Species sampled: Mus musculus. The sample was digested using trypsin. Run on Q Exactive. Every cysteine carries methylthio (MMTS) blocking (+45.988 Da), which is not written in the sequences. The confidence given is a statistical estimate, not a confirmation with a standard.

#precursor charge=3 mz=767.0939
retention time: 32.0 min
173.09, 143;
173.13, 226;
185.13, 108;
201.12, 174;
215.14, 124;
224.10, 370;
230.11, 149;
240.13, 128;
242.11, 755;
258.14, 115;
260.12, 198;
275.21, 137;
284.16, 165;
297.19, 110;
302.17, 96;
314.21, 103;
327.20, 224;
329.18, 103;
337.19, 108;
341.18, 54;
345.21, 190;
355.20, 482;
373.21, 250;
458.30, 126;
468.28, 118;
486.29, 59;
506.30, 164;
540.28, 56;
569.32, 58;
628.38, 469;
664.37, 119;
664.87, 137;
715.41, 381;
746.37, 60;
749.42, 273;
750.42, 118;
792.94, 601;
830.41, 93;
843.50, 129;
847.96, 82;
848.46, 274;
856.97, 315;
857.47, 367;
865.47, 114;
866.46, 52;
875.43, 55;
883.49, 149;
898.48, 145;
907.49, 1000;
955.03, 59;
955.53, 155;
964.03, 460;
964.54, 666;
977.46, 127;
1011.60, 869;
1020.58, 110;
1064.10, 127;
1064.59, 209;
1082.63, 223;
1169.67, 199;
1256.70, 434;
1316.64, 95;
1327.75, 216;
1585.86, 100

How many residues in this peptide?
Length: 24 residues.

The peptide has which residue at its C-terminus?
K, that is, lysine.

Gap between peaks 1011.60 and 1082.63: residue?
A gap of 71.03 fits alanine (A), residue mass 71.04.

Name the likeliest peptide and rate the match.
ATSLLTQSGLASSAPAKSPGAQKK
Match probability: 0.99
Other contenders: none found

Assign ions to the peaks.
y2 at 275.21; y6 at 628.38; y7 at 715.41; y8 at 843.50; y10 at 1011.60; y10++ at 506.30; y11 at 1082.63; y12 at 1169.67; y13 at 1256.70; y14 at 1327.75; y14++ at 664.37; y16++ at 749.42; y18++ at 856.97; y19++ at 907.49; y20++ at 964.03; y21++ at 1020.58; y22++ at 1064.10; b2 at 173.09; b3 at 260.12; b4 at 373.21; b5 at 486.29; b17++ at 792.94; y18-H2O++ at 847.96; y18-NH3++ at 848.46; y20-H2O++ at 955.03; b3-H2O at 242.11; b4-H2O at 355.20; b5-H2O at 468.28; a4 at 345.21; a5 at 458.30; int. SL-CO at 173.13; int. LA at 185.13; int. SL at 201.12; int. LT at 215.14; int. TQ at 230.11; int. APA at 240.13; int. SGL at 258.14; int. TSL-H2O at 284.16; int. PAK at 297.19; int. TSL at 302.17; int. SLL at 314.21; int. SGLA at 329.18; y14++ isotope at 664.87; y18++ isotope at 857.47; y20++ isotope at 964.54; y22++ isotope at 1064.59

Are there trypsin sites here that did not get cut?
Number missed: 2, directly after K17 and K23.

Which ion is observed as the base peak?
At m/z 907.49: y19++, corresponding to the last 19 residues (TQSGLASSAPAKSPGAQKK), charge 2+.